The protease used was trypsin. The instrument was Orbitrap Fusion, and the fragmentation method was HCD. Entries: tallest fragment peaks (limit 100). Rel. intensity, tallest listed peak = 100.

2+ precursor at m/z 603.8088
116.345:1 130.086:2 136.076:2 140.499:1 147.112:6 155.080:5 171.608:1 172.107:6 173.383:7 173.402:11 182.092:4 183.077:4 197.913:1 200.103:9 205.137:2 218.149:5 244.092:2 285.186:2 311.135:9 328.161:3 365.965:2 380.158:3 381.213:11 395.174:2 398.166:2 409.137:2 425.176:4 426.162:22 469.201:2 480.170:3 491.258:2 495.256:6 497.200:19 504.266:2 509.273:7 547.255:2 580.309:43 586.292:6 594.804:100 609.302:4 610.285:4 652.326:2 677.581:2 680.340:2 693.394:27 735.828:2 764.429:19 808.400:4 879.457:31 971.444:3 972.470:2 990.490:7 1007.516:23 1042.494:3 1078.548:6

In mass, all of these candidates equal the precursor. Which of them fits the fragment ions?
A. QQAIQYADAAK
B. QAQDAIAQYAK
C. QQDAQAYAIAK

B
b and y ions that find a matching peak: 5 for A, 13 for B and 4 for C.

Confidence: high
What each peak is: 594.80 [p-H2O^2+], 580.31 [y5], 879.46 [y8], 693.39 [y6], 1007.52 [y9], 426.16 [b4-NH3], 764.43 [y7], 497.20 [b5-NH3], 381.21 [y3], 311.14 [b3-NH3], 200.10 [b2], 990.49 [y9-NH3], 509.27 [y4], 172.11 [a2], 147.11 [y1], 495.26 [y9-H2O^2+], 1078.55 [y10], 218.15 [y2], 808.40 [b8-H2O], 182.09 [b2-H2O], 610.29 [b6-NH3], 183.08 [b2-NH3], 609.30 [b6-H2O], 425.18 [b4-H2O], 328.16 [b3], 1042.49 [b10-H2O], 504.27 [y9^2+], 680.34 [b7-H2O], 136.08 [imm. Y], 244.09 [internal QD], 491.26 [y4-H2O], 130.09 [y1-NH3]